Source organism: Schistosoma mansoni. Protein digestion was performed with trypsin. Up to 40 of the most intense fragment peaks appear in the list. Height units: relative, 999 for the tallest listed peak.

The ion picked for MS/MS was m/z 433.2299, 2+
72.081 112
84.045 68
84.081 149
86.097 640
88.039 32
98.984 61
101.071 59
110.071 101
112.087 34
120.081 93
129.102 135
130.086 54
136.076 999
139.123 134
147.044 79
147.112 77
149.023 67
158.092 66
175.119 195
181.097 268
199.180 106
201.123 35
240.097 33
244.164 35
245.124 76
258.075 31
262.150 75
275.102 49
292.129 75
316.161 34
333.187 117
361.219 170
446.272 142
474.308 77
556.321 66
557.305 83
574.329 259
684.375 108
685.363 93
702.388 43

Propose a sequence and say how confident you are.
#1 YQQLASR - 99%

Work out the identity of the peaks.
imm(Q-NH3) (84.045) | imm(L/I) (86.097) | imm(Q) (101.071) | imm(R-NH3) (112.087) | imm(Y) (136.076) | y(1)-NH3 (158.092) | y(1) (175.119) | y(2)-NH3 (245.124) | y(2) (262.150) | b(2)-NH3 (275.102) | b(2) (292.129) | y(3)-NH3 (316.161) | y(3) (333.187) | y(4) (446.272) | y(5)-H2O (556.321) | y(5)-NH3 (557.305) | y(5) (574.329) | y(6)-H2O (684.375) | y(6)-NH3 (685.363) | y(6) (702.388)

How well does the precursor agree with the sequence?
Theory gives m/z 433.2300; the error is then -0.1 ppm.

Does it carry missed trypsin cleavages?
No site was missed.

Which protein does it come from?
Uncharacterized protein (A0A3Q0KRF9), residues 396 to 402 (other genes whose proteins hold it: 1).